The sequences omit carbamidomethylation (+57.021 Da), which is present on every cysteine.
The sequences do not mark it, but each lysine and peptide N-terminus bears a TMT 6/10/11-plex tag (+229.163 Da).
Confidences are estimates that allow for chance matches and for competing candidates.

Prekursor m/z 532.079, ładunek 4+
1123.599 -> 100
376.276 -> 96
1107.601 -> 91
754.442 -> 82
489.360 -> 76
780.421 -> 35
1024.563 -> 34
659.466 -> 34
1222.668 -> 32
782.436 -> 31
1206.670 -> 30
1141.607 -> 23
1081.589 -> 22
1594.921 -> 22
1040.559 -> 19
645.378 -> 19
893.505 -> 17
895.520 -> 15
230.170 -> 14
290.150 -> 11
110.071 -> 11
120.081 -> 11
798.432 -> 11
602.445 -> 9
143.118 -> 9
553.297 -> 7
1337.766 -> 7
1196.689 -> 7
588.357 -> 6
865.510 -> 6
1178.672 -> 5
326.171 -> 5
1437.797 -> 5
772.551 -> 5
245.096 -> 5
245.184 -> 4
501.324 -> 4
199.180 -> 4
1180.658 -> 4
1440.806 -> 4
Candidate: SALSGH[+15.9949]LETVILGLLK, 0.70
Observed mass: 2124.287 Da
Fragment ions:
- 110.07: imm. H
- 230.17: whole tag
- 245.18: y2++
- 376.28: y1+
- 489.36: y2+
- 501.32: b3+
- 588.36: b4+
- 602.45: y3+
- 645.38: b5+
- 659.47: y4+
- 772.55: y5+
- 780.42: b6-H2O+
- 798.43: b6+
- 893.51: b7-H2O+
- 1040.56: b8+
- 1123.60: b9-H2O+
- 1141.61: b9+
- 1222.67: b10-H2O+

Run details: The sample analysed here came from Homo sapiens. Sample details: material: esophageal biopsy; multiplexed: Barrett's esophagus, paired adjacent normal and non-Barrett's control biopsies. Digestion was done with trypsin. Instrument: Q Exactive HF-X. These are deconvoluted peaks, so an ion of higher charge, the precursor included, can appear at its 1+ m/z.